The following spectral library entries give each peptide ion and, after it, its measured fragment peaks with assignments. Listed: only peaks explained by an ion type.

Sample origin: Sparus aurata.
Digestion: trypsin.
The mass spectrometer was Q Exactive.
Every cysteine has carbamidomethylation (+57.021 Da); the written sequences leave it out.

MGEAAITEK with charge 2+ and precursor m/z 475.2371
```
74.061;115 "imm(T)",
84.045;109 "imm(E-H2O)",
84.081;327 "imm(K-NH3)",
86.097;772 "imm(L/I)",
102.055;127 "imm(E)",
104.053;1000 "imm(M)",
129.102;495 "y1-H2O",
130.086;72 "y1-NH3",
147.113;163 "y1",
161.074;103 "a2",
187.071;57 "int. GE",
189.069;259 "b2",
258.108;51 "int. GEA",
258.145;49 "y2-H2O",
318.111;87 "b3",
329.145;82 "int. GEAA",
377.202;217 "y3",
561.325;82 "y5",
632.362;132 "y6",
818.423;121 "y8"
```
ID confidence: 0.99